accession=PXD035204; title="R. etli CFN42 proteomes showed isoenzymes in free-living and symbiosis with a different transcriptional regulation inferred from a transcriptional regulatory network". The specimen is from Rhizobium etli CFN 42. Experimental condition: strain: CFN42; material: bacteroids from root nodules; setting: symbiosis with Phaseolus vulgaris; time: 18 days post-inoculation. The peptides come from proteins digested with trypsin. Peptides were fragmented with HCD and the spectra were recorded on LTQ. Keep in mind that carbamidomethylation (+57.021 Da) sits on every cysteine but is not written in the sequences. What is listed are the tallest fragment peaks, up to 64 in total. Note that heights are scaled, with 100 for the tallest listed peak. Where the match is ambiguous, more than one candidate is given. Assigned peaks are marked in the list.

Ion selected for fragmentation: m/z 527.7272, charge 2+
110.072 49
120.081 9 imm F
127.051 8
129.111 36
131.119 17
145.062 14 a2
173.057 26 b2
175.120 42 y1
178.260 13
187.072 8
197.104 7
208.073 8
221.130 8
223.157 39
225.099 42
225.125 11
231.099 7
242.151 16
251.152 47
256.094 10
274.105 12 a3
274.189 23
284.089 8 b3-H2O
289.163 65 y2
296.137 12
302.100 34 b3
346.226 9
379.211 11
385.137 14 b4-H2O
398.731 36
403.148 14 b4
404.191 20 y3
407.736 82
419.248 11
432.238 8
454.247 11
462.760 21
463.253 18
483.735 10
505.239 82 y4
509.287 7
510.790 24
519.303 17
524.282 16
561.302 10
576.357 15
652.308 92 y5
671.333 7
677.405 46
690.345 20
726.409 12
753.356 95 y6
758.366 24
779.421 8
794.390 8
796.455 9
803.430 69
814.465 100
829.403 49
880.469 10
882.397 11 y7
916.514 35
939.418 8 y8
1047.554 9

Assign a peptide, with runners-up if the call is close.
N(deam)GETFTDNR [secure, 99%]

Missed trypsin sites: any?
Count: 0.

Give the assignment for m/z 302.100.
At m/z 302.100: b3, corresponding to the first 3 residues (NGE), charge 1+.

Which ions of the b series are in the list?
b2, b3 and b4.